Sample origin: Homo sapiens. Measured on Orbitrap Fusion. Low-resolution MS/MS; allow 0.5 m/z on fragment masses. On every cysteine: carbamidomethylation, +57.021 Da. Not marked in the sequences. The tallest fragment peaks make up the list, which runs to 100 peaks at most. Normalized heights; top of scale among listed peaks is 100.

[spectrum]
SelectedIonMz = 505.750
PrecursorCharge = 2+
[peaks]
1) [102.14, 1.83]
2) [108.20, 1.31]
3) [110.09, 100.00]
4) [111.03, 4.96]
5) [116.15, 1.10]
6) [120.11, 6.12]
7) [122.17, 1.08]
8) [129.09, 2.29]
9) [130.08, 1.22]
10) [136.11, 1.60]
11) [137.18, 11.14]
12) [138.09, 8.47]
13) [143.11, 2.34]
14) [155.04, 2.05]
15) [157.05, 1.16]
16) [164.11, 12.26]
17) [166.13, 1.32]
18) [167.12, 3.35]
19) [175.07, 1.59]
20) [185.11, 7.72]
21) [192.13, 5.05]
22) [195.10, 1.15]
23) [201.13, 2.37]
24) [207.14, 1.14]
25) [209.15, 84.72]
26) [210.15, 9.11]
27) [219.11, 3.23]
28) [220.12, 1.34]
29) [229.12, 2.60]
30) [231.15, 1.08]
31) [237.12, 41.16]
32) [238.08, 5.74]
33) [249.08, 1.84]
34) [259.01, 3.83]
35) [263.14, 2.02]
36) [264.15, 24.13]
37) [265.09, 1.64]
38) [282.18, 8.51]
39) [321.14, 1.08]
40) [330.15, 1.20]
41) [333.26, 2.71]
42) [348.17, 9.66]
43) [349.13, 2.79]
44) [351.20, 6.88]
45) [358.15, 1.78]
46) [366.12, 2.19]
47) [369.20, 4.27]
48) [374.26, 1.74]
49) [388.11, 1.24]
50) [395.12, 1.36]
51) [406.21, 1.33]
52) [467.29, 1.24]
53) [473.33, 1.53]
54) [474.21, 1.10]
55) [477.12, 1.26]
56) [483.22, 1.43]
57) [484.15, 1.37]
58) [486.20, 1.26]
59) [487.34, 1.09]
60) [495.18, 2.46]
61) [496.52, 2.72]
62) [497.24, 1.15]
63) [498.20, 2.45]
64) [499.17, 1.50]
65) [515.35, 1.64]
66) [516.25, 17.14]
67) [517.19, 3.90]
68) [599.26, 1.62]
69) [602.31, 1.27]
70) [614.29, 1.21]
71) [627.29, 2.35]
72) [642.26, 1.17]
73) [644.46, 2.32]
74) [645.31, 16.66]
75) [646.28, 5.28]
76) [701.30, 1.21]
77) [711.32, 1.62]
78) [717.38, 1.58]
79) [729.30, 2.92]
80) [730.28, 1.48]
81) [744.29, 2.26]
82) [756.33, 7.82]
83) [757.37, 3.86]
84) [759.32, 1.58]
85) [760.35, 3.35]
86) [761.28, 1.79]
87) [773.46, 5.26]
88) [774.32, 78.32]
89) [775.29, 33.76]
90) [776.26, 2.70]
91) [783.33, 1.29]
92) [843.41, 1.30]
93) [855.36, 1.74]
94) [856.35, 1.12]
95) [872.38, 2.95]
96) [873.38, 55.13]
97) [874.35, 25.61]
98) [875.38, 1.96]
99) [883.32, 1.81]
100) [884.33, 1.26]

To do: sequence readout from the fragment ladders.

The precursor m/z of 505.750 at charge 2+ translates to a neutral mass of 1009.485 Da.

y ions read from the C-terminal end; the starting point is water plus a proton (19.018):
y 185.11: +166.09 = an unassigned stretch
y 282.18: +97.07 = P
y 369.20: +87.02 = S
y 516.25: +147.05 = F
y 645.31: +129.06 = E
y 774.32: +129.01 = E
y 873.38: +99.06 = V
From the final y ion to the full peptide (MH+): 137.11 = H

The b series goes from the N-terminus, and its starting value is a proton (1.007):
b2 237.12: +236.11 = maybe H + V; order not shown
b3 366.12: +129.00 = E
b4 495.18: +129.06 = E
b6 729.30: +234.12 = maybe A + Y, or F + S, or H + P, or M(+15.99) + S; order not shown
Subtract the last b ion from the whole peptide (MH+, less water): 263.18 = an unassigned stretch

What the steps support is HVEEFSP[gap 166.09]; they leave the rest open.

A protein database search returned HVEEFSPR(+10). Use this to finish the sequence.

Gap 166.09 -> R(+10) (166.109)
Total: 1009.486 Da calculated, 1009.485 Da from the precursor.

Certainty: near certain
Interpreted peaks: 120.11: F immonium, 167.12: y1-H2O, 185.11: y1, 209.15: a2, 219.11: b2-H2O, 237.12: b2, 264.15: y2-H2O, 282.18: y2, 348.17: b3-H2O, 351.20: y3-H2O, 366.12: b3, 369.20: y3, 495.18: b4, 498.20: y4-H2O, 516.25: y4, 517.19: y4 isotope, 627.29: y5-H2O, 645.31: y5, 646.28: y5 isotope, 729.30: b6, 730.28: b6 isotope, 756.33: y6-H2O, 774.32: y6, 775.29: y6 isotope, 873.38: y7, 874.35: y7 isotope